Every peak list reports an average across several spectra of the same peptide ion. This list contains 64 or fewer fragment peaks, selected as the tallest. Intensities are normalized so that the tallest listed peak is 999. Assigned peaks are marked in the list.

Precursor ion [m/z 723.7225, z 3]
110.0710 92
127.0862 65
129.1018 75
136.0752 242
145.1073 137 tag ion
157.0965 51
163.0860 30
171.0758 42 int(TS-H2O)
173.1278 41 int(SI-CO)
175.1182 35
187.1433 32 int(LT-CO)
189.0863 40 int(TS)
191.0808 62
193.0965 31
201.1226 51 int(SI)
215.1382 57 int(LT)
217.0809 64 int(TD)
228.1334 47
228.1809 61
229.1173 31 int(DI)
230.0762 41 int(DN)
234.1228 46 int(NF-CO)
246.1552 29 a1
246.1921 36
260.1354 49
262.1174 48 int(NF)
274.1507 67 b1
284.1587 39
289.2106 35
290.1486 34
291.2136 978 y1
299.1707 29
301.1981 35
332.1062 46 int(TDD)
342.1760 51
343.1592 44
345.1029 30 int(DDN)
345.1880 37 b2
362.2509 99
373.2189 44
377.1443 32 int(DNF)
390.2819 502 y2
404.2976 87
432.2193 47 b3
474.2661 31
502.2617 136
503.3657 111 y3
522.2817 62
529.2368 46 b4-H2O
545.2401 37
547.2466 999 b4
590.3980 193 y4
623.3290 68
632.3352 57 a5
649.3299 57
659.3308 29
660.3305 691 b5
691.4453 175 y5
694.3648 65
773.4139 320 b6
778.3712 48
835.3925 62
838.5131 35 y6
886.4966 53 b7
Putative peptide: [iTRAQ4plex]-EASDIILTDDNFTSIVK[iTRAQ4plex]
Confidence: 99%
Modified residues: an iTRAQ 4-plex tag on the N-terminus and an iTRAQ 4-plex tag on K17 | Formula: C90[13C]6H157N21[15N]2O33 | Backbone bonds with an ion: 13 of 16 | Residues the ladder does not order: T8-N11

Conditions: Sample origin: Plasmodium falciparum. MS/MS fragmentation: HCD.